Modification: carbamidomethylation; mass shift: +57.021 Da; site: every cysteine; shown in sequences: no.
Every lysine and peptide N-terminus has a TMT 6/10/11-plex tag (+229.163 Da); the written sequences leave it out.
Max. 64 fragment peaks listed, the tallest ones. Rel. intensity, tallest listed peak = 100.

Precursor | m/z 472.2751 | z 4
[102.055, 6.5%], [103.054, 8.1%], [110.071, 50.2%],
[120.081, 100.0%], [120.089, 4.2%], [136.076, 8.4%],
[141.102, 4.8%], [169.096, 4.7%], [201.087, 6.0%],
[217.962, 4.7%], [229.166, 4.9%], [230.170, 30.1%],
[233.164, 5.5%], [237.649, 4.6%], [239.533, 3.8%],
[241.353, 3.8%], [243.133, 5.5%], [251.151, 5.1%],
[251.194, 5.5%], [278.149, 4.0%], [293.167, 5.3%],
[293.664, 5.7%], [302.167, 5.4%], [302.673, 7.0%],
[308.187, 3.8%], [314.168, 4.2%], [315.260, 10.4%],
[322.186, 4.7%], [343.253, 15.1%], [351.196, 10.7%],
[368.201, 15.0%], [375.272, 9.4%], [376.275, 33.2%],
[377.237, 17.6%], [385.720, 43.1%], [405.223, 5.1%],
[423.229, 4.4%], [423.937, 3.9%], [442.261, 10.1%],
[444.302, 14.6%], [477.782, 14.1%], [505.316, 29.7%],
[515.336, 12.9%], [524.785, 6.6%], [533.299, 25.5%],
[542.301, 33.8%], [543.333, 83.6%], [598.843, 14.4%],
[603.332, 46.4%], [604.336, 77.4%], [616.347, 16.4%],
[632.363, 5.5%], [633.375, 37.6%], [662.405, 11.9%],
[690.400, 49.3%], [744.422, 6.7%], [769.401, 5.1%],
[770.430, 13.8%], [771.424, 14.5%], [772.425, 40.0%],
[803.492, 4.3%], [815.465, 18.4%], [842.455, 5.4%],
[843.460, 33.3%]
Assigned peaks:
immonium F	120.081
b3	543.333
immonium H	110.071
b4	690.400
y4++	385.720
y11++	772.425
y3	633.375
y7++	542.301
y1	376.275
intact tag	230.170
y2	505.316
y7-H2O++	533.299
y3-NH3	616.347
b1	343.253
a2	444.302
y8++	598.843
y6++	477.782
y4	770.430
a3	515.336
a4	662.405
a1	315.260
y5++	442.261
immonium E	102.055
internal-EA	201.087
internal-IE	243.133
internal-LH	251.151
internal-ALH	322.186
b5	803.492
internal-IEA	314.168
y3-H2O++	308.187
Putative peptide: LEAFIEALHQEK
Reliability: 0.99
Could also be: none in contention
Mods: only the fixed ones
Calculated monoisotopic mass: 1885.0715 Da
Precursor error: -0.1 ppm
Bond coverage: 10 of 11
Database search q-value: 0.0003
Protein: Dynamin-like GTPase OPA1, mitochondrial (OPA1, Q5F499)
Species: Gallus gallus
Order not fixed by the main ion series: E2-A3

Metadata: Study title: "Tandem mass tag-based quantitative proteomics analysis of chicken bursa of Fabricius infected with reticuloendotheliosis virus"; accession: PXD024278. Origin (species): Gallus gallus. The sample: strain: specific-pathogen-free chicken; material: bursa of Fabricius; fraction: 5. The digest was prepared with trypsin. MS instrument: Q Exactive Plus | fragmentation: HCD.